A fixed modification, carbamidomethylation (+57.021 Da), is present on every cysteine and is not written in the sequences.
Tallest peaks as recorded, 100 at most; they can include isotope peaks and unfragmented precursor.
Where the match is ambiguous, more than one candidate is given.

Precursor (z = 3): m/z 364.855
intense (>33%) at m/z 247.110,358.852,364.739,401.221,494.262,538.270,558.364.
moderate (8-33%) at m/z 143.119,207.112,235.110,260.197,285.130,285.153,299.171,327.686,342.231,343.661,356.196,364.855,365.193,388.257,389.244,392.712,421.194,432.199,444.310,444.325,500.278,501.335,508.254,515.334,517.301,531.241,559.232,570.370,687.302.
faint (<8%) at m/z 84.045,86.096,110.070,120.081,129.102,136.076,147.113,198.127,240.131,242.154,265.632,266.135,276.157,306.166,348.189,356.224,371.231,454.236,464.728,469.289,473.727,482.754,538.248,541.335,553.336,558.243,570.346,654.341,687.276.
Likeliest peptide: QYFHQLEK (prob. 0.99)
Modified residues: none
Chemical formula: C51H73N13O14
Theoretical neutral mass: 1091.5400 Da
Explained intensity: 37%
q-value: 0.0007
Source protein: Leucine-rich PPR motif-containing protein, mitochondrial (LRPPRC, P42704)
Protein positions: 606-613
Protein's organism: Homo sapiens
Observed mass: 1091.543 Da
Peak identities: 84.045 [imm E-18], 86.096 [imm L/I], 110.070 [imm H], 120.081 [imm F], 129.102 [y1-18], 136.076 [imm Y], 147.113 [y1], 276.157 [y2], 327.686 [y5^2], 343.661 [b5-18^2], 358.852 [p-18^3], 364.855 [p^3], 371.231 [y3-18], 389.244 [y3], 392.712 [y6-17^2], 401.221 [y6^2], 421.194 [b3-18], 464.728 [b7-18^2], 473.727 [b7^2], 482.754 [y7^2], 500.278 [y4-17], 508.254 [internal HQLE], 517.301 [y4], 558.243 [b4-18], 559.232 [b4-17], 687.302 [b5-17]

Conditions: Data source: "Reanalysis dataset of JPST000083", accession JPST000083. The analysed material came from Homo sapiens. Recorded for this sample: strain: 414C2 induced pluripotent stem cell line; material: cells. Proteins were subjected to digestion with trypsin. The spectra were recorded on TripleTOF 5600.